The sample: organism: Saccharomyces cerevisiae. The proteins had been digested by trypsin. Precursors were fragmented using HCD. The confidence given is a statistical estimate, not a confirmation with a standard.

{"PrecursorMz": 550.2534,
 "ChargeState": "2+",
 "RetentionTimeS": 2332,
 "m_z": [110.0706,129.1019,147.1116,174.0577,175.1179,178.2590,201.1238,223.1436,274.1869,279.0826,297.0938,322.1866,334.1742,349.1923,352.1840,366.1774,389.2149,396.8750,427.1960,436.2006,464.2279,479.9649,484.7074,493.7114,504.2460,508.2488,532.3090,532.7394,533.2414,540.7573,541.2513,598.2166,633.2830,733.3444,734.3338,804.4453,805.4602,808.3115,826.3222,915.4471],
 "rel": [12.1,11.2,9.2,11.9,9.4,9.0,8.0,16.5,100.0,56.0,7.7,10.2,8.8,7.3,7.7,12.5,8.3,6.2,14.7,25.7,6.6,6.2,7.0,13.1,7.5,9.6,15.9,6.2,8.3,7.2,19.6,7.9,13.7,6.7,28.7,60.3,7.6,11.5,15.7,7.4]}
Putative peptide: LDHTEN[+0.9840]DVR, probability 99%
Formula: C44H70N14O19
Theoretical neutral mass: 1098.4942 Da
Error: -1.7 ppm
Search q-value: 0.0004
Observed mass: 1098.492 Da
Order taken from the database: none
Fragment ions: 175.12 -> y1 +R, 274.19 -> y2 +V, 389.21 -> y3 +D, 504.25 -> y4 +N[+0.9840], 633.28 -> y5 +E, 734.33 -> y6 +T, 436.20 -> y7^2 +H, 493.71 -> y8^2 +D, 366.18 -> b3 +LDH, 826.32 -> b7, 427.20 -> y7-H2O^2, 484.71 -> y8-H2O^2, 808.31 -> b7-H2O, 201.12 -> a2, 541.25 -> p-H2O^2, 110.07 -> immonium H